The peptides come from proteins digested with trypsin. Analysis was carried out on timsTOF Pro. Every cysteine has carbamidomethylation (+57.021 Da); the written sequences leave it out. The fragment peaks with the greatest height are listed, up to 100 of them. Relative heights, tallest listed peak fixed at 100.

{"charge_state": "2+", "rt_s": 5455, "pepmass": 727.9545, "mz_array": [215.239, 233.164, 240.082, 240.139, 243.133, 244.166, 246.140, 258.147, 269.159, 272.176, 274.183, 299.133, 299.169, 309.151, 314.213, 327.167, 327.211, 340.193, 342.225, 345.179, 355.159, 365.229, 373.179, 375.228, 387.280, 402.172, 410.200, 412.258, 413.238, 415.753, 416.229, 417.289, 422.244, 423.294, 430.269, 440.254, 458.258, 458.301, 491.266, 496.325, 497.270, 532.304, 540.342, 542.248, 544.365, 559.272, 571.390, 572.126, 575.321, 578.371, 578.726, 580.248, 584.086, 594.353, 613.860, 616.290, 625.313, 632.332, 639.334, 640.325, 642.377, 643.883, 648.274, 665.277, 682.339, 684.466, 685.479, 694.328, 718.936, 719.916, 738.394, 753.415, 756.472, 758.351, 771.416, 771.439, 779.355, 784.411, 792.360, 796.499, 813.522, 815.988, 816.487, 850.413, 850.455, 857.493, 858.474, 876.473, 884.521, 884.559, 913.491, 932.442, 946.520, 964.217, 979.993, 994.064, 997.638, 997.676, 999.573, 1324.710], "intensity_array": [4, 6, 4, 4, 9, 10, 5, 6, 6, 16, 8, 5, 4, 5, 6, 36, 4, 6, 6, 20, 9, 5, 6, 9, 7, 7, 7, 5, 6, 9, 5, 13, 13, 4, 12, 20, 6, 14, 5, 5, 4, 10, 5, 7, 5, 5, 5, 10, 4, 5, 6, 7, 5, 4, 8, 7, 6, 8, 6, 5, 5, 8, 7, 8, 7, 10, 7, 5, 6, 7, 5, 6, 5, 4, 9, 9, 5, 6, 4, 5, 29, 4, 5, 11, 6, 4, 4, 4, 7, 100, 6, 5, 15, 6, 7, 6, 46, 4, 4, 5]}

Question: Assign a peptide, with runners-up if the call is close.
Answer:
#1 ISGSILAELIALVR 99%

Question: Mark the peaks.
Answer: 240.14 = b3-H2O | 258.15 = b3 | 274.18 = y2 | 327.17 = b4-H2O | 345.18 = b4 | 440.25 = b5-H2O | 458.26 = b5 | 458.30 = y4 | 571.39 = y5 | 642.38 = b7 | 684.47 = y6 | 718.94 = precursor-H2O(2+) | 753.42 = b8-H2O | 771.42 = b8 | 796.50 = y7-NH3 | 813.52 = y7 | 884.52 = b9 | 884.56 = y8 | 997.64 = y9

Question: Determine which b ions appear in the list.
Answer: b3, b4, b5, b7, b8 and b9.